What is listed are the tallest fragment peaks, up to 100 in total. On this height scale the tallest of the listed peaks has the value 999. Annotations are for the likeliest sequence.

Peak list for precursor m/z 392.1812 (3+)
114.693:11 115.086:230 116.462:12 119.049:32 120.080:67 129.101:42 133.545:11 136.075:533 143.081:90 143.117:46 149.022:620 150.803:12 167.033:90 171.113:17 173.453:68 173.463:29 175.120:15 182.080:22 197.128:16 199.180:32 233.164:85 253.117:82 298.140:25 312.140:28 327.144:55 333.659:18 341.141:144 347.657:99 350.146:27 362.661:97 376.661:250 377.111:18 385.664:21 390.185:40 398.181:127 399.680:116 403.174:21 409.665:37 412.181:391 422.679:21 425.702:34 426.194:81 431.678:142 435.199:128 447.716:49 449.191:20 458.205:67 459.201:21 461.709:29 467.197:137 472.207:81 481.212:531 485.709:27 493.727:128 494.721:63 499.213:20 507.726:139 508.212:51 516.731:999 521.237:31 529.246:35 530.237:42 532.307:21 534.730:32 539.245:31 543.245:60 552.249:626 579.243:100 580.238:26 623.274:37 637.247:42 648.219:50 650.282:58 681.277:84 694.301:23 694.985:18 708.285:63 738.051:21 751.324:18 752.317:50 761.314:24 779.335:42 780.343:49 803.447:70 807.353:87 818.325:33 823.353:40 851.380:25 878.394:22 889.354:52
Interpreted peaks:
115.086  a2
136.075  Imm-Y
143.081  b2
253.117  y2
648.219  y5
694.301  b7
761.314  y6
823.353  b8
Peptide call: AAVATIEEVYA + a calcium ion in place of two protons (+37.947 Da) (site open)
Match probability: 0.40

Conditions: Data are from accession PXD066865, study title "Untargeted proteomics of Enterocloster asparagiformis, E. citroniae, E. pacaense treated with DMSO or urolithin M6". Anaerobic cultures treated 4 h with 50 µM urolithin M6 or DMSO; cells pelleted, PBS-washed, sonicated in Tris/NaCl lysis buffer with protease inhibitors; soluble proteins analysed by untargeted LC-MS/MS on an Orbitrap Fusion. Conditions of this sample: material: cell lysate; treatment: vehicle (DMSO); time: 4 h. Protease used: trypsin. Instrument = Orbitrap Fusion.